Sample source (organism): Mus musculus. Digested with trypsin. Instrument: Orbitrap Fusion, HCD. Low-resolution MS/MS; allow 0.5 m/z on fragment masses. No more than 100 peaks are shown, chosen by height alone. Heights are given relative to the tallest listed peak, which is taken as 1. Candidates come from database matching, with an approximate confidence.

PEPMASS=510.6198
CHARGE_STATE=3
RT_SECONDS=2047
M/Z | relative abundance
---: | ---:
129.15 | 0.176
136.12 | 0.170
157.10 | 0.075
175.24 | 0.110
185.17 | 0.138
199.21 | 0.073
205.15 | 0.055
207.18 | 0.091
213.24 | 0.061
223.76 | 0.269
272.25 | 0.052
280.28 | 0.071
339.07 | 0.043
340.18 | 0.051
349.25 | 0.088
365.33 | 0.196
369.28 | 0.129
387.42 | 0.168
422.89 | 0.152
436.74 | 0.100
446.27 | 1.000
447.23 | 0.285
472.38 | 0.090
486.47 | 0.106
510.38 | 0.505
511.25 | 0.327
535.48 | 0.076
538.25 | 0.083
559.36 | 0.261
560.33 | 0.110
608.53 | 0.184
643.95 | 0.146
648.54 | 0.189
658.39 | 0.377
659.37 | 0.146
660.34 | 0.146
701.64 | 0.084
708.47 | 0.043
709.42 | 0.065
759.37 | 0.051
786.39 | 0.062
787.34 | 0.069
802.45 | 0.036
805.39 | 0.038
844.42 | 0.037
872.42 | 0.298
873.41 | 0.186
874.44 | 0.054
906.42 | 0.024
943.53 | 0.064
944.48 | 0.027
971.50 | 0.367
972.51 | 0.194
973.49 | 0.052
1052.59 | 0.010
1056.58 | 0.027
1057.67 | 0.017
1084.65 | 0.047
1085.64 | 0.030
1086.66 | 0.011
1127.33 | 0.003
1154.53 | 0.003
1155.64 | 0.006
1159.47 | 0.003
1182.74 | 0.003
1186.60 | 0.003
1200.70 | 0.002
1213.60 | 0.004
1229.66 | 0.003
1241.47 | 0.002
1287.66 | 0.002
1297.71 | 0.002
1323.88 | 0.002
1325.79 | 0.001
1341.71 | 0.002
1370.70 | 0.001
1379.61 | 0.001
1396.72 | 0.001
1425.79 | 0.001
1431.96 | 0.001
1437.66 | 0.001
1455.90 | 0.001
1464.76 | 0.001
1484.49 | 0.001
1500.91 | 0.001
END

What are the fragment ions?
y3	349.25
y4	446.27
y4 2+	223.76
y5	559.36
y5 2+	280.28
y6	658.39
y10	1052.59
y12 2+	648.54
b7 2+	387.42
b8	872.42
b8 2+	436.74
b9	971.50
b9 2+	486.47
b10	1084.65
y1-H2O	157.10
a2	207.18
y1 or y3 2+	175.24
imm. Y	136.12
y4 13C	447.23
y5 13C	560.33
b8 13C	873.41
b9 13C	972.51
b10 13C	1085.64

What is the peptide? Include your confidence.
AYSRPTPVVLPSSR
Certainty: almost certain, 99%

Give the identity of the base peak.
The peak at m/z 446.27 is y4: the last 4 residues (PSSR), charge 1+.

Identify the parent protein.
USP6 N-terminal-like protein (Usp6nl, Q80XC3), residues 673 to 686.

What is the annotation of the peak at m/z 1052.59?
m/z 1052.59 is y10: the last 10 residues (PTPVVLPSSR), charge 1+.

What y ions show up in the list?
y3, y4, y5, y6, y10 and y12.